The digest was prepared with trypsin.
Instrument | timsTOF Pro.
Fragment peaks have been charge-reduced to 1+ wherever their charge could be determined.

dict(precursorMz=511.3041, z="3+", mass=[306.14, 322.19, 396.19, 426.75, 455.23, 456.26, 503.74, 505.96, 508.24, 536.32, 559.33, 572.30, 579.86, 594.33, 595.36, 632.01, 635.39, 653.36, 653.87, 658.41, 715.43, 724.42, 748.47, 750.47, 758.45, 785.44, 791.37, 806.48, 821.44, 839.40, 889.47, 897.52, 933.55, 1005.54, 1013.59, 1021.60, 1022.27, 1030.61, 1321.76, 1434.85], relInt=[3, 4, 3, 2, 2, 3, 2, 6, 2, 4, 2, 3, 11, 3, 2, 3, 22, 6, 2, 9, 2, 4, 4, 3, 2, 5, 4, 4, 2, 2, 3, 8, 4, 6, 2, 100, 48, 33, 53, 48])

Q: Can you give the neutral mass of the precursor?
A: 1530.890 Da. Working: subtract the proton mass 1.00728 from the m/z, then multiply by 3.

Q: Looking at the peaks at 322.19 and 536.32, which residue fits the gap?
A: A gap of 214.13 fits lysine (K) with hydroxyisobutyrylation, residue mass 214.13.

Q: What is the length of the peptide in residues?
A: 12 amino acid residues.

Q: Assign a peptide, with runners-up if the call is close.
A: PIYKPGQIVK(+86.04)FR [90%]

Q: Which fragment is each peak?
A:
322.19  y(2)
536.32  y(3)
579.86  y(9)^2
635.39  y(4)
748.47  y(5)
897.52  b(8)
933.55  y(7)
1013.59  y(8)-NH3
1030.61  y(8)
1321.76  y(10)
1434.85  y(11)

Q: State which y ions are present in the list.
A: y2, y3, y4, y5, y7, y8, y9, y10 and y11.

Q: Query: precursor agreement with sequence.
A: The theoretical value, m/z 511.3047, yields a relative error of -1.1 ppm.

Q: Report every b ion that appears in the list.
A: b8.